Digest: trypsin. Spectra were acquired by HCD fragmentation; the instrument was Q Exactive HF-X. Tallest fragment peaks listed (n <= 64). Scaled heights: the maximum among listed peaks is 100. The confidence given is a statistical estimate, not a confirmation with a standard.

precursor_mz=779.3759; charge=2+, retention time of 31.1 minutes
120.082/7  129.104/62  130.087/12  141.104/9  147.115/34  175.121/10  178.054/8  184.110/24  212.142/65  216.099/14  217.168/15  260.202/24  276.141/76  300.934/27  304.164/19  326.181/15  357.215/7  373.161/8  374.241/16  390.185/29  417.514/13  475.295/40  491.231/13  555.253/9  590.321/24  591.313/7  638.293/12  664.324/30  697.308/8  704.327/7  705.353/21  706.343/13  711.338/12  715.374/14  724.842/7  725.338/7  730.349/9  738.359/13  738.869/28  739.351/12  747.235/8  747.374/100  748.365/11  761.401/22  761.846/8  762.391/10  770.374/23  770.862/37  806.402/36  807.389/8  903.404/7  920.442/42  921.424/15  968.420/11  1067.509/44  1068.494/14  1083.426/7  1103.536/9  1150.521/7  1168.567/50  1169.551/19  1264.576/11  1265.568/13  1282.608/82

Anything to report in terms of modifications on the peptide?
Yes, this peptide carries oxidation on M1.

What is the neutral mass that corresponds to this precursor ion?
By the relation M = (m/z − 1.00728) × 2, M is 1556.737 Da.

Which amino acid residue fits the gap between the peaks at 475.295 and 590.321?
The peaks are 115.026 apart, matching aspartate (D) with residue mass 115.027.

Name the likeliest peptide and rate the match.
{"M(+15.99)KNTFNTDDTNLK": "99%"}

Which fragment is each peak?
120.082 = imm(F), 129.104 = y1-H2O, 130.087 = y1-NH3, 147.115 = y1, 212.142 = b2-CH4SO, 216.099 = internal NT, 260.202 = y2, 276.141 = b2, 357.215 = y3-NH3, 373.161 = b3-NH3, 374.241 = y3, 390.185 = b3, 475.295 = y4, 491.231 = b4, 590.321 = y5, 638.293 = b5, 697.308 = b12-H2O++, 705.353 = y6, 747.374 = precursor-CH4SO++, 770.374 = precursor-H2O++, 770.862 = precursor-NH3++, 806.402 = y7, 903.404 = y8-NH3, 920.442 = y8, 968.420 = b8, 1067.509 = y9, 1083.426 = b9, 1150.521 = y10-H2O, 1168.567 = y10, 1264.576 = y11-H2O, 1265.568 = y11-NH3, 1282.608 = y11

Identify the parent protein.
Tyrosine decarboxylase (tdc, A0AAW8R8H0, Carnobacterium divergens), residues 1 to 13 (shared; other genes: 1).

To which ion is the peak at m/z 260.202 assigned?
m/z 260.202 corresponds to y2, i.e. the last 2 residues (LK), charge 1+.

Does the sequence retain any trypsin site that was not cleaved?
Uncut after K2; total 1.

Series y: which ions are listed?
y1, y2, y3, y4, y5, y6, y7, y8, y9, y10 and y11.